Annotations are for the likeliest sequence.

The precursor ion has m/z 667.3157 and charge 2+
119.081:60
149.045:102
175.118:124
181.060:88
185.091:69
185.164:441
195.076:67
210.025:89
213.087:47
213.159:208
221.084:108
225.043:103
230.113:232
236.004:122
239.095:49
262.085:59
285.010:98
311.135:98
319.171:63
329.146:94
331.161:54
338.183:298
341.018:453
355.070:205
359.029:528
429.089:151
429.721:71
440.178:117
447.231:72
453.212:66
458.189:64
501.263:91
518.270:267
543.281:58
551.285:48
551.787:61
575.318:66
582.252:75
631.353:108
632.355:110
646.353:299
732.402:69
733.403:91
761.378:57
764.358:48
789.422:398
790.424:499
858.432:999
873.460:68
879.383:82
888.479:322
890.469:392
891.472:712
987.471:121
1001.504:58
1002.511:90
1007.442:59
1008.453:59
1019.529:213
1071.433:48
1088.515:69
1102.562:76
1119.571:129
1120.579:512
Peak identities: {"y1": 175.118, "b4-H2O": 329.146, "y8^2": 429.721, "b5-H2O": 458.189, "y4-NH3": 501.263, "y5": 575.318, "y6": 646.353, "y7": 761.378, "y8": 858.432, "y9": 987.471, "y10": 1088.515}
Candidate: SGTTEPDAGLTER
Confidence: 99%
PTMs: none
Elemental formula: C53H88N16O24
Mass error: +0.8 ppm
Intensity explained: 19%
Source protein: 4-aminobutyrate aminotransferase (gabT, P9WQ79)
Location: 388-400
Measured neutral mass: 1332.617 Da
Further peaks fit a co-eluting peptide: VITQTGTIAQSGR (2+), giving b2 213.159, y3 319.171, y4 447.231, y5 518.270, y6 631.353, y7 732.402, y8 789.422, y9 890.469, y11 1119.571

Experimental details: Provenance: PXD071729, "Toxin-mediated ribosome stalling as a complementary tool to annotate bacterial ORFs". The biological source of the sample is Mycobacterium tuberculosis H37Rv. The digestion used trypsin. Run on Orbitrap Eclipse.